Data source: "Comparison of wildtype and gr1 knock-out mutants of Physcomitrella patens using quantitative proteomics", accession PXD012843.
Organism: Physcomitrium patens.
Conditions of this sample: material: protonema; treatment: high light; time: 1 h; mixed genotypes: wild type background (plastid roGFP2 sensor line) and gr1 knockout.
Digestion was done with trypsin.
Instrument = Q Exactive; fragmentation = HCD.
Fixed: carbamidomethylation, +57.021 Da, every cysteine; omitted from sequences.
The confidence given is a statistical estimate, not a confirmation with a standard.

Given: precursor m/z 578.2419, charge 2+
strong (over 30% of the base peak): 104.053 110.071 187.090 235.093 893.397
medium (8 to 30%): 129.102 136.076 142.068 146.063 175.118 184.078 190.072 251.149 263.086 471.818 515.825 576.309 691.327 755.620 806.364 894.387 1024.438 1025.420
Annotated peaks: 175.118 -> y1, 576.309 -> y5, 691.327 -> y6, 806.364 -> y7, 893.397 -> y8, 1024.438 -> y9, 263.086 -> b2, 235.093 -> a2, 104.053 -> immonium M
Ranking:
- MMSDDNTSVR [99%]
Modifications: none; Elemental formula: C43H74N14O19S2; Calculated monoisotopic mass: 1154.4696 Da; Precursor mass error: -0.3 ppm; From protein: VOC domain-containing protein (LOC112276492, A9T8D9)